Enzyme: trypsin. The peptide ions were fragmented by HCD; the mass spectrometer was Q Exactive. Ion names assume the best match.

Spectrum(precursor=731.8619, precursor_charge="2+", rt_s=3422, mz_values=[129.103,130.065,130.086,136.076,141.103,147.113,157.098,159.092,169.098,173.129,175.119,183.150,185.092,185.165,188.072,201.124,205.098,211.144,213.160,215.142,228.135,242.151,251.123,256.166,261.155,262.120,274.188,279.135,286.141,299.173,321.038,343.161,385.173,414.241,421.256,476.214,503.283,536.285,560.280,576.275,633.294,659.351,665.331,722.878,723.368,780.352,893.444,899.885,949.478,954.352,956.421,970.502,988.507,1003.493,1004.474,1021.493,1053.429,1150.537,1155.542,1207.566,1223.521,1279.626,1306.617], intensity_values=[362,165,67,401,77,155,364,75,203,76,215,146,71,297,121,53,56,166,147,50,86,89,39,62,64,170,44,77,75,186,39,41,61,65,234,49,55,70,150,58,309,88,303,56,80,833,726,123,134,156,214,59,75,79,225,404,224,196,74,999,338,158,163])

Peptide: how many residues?
Residues: 13.

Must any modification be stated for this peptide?
No modification to report.

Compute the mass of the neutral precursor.
The calculation (m/z − 1.00728) × 2 returns 1461.709 Da.

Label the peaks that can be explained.
a2 (129.10); b2 (157.10); y1 (175.12); internal QI (242.15); b3 (256.17); y2 (274.19); internal VGE (286.14); y3 (421.26); y4 (536.29); y5 (665.33); y6 (780.35); y7 (893.44); y8-H2O (1003.49); y8-NH3 (1004.47); y8 (1021.49); y9 (1150.54); y10 (1207.57); y11 (1306.62)

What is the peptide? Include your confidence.
GVVGEQIDEDFVR (confidence 99%)